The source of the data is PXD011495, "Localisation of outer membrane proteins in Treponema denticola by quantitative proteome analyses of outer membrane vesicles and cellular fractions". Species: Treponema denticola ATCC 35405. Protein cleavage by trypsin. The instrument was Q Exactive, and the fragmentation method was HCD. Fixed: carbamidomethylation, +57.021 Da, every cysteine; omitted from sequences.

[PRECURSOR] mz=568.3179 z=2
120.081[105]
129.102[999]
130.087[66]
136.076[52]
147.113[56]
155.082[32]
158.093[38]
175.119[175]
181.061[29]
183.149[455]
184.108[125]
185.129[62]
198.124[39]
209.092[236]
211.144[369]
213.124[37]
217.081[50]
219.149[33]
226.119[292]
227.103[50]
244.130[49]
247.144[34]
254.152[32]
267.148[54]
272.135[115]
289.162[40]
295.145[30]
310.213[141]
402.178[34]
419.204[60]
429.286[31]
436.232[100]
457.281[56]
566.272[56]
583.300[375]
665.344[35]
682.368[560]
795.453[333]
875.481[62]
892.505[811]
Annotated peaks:
892.51 y7
682.37 y5
183.15 internal PL-CO
583.30 y4
211.14 internal PL
795.45 y6
226.12 b2-H2O
175.12 y1
310.21 internal PLV
272.14 y2-NH3
120.08 imm(F)
436.23 y3
875.48 y7-NH3
419.20 y3-NH3
566.27 y4-NH3
457.28 internal PLVF
267.15 internal FF-CO
227.10 b2-NH3
244.13 b2
289.16 y2
158.09 y1-NH3
665.34 y5-NH3
247.14 internal VF
219.15 internal VF-CO
295.15 internal FF
Proposed sequence: DKPLVFFNR
Assignment confidence: near certain
Mods: none
Molecular formula: C54H82N14O13
Precursor mass error: +2.3 ppm
Observed mass: 1134.621 Da
Residues the ladder does not order: D1-K2